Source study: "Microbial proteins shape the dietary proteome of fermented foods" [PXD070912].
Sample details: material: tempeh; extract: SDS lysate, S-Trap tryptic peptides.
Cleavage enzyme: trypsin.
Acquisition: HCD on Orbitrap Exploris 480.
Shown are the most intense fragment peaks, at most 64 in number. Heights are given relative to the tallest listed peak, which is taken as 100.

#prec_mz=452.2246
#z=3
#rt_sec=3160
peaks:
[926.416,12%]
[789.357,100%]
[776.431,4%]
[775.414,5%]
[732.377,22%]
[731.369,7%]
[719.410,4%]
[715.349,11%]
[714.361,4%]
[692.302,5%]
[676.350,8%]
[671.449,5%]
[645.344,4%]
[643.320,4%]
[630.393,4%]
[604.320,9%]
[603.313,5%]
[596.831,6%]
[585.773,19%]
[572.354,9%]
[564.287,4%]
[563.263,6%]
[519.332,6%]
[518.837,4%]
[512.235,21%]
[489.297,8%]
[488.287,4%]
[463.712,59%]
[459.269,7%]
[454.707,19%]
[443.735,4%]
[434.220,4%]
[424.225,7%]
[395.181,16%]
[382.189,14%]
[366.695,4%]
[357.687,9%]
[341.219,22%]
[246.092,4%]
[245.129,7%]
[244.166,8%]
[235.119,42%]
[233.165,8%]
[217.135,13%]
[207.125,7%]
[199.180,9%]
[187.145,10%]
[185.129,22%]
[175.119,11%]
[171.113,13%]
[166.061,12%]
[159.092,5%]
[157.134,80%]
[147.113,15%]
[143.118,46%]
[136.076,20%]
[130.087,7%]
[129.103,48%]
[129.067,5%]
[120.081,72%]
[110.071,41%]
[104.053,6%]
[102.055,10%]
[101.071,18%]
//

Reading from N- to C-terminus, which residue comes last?
Arginine, written R.

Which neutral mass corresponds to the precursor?
A neutral mass of 1353.652 Da follows from (m/z − 1.00728) × 3.

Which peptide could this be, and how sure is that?
1. ALFPHPEEMQR 0.99

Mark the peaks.
Q immonium at 101.071, E immonium at 102.055, M immonium at 104.053, H immonium at 110.071, F immonium at 120.081, a2 at 157.134, y1 at 175.119, b2 at 185.129, PH-CO internal at 207.125, FP-CO internal at 217.135, PH internal at 235.119, FP internal at 245.129, FPH internal at 382.189, y6^2 at 395.181, y3 at 434.220, y7-H2O^2 at 454.707, y7^2 at 463.712, y8^2 at 512.235, y4 at 563.263, y9^2 at 585.773, y5 at 692.302, y6 at 789.357, y7 at 926.416

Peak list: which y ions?
y1, y3, y4, y5, y6, y7, y8 and y9.

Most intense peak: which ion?
What appears at m/z 789.357 is y6, namely the last 6 residues (PEEMQR), charge 1+.

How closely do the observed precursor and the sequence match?
A theoretical m/z of 452.2239 puts the error at +1.5 ppm.